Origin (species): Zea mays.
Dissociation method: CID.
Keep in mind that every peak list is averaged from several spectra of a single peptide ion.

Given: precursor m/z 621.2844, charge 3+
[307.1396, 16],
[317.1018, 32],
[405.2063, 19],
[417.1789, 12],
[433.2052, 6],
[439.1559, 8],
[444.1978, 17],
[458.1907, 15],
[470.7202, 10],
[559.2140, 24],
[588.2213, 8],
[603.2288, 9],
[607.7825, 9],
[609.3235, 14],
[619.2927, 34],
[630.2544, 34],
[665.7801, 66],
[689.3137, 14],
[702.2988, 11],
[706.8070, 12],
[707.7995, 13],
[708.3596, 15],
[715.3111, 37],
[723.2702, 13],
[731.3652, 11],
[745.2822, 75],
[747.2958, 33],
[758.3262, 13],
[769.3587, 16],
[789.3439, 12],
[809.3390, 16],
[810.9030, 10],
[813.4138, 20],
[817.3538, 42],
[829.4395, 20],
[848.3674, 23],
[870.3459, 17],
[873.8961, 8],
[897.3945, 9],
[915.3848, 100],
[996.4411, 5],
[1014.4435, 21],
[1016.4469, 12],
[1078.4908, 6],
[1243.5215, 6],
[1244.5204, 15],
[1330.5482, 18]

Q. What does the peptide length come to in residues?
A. Residue count: 17.

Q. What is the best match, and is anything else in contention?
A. N(deam)IGFVSNDVGLDADHC(cam)K
Conf.: confident, 99%

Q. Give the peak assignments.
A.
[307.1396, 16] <y2>,
[317.1018, 32] <internal SND>,
[405.2063, 19] <a4>,
[417.1789, 12] <unknown>,
[433.2052, 6] <b4>,
[439.1559, 8] <internal DADH>,
[444.1978, 17] <y3>,
[458.1907, 15] <y8^2+>,
[470.7202, 10] <unknown>,
[559.2140, 24] <y4>,
[588.2213, 8] <unknown>,
[603.2288, 9] <unknown>,
[607.7825, 9] <unknown>,
[609.3235, 14] <unknown>,
[619.2927, 34] <b6>,
[630.2544, 34] <y5>,
[665.7801, 66] <y12^2+>,
[689.3137, 14] <unknown>,
[702.2988, 11] <unknown>,
[706.8070, 12] <y13-NH3^2+>,
[707.7995, 13] <unknown>,
[708.3596, 15] <unknown>,
[715.3111, 37] <y13^2+>,
[723.2702, 13] <unknown>,
[731.3652, 11] <unknown>,
[745.2822, 75] <y6>,
[747.2958, 33] <unknown>,
[758.3262, 13] <unknown>,
[769.3587, 16] <unknown>,
[789.3439, 12] <unknown>,
[809.3390, 16] <unknown>,
[810.9030, 10] <unknown>,
[813.4138, 20] <unknown>,
[817.3538, 42] <y15^2+>,
[829.4395, 20] <unknown>,
[848.3674, 23] <b8>,
[870.3459, 17] <unknown>,
[873.8961, 8] <y16^2+>,
[897.3945, 9] <unknown>,
[915.3848, 100] <y8>,
[996.4411, 5] <y9-H2O>,
[1014.4435, 21] <y9>,
[1016.4469, 12] <unknown>,
[1078.4908, 6] <unknown>,
[1243.5215, 6] <y11>,
[1244.5204, 15] <unknown>,
[1330.5482, 18] <y12>

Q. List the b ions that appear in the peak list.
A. b4, b6 and b8.

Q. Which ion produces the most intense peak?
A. The peak at m/z 915.3848 comes from y8, that is, the last 8 residues (GLDADHCK), charge 1+.

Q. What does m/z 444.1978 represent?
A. Peak at m/z 444.1978, assigned y3: the last 3 residues (HCK), charge 1+.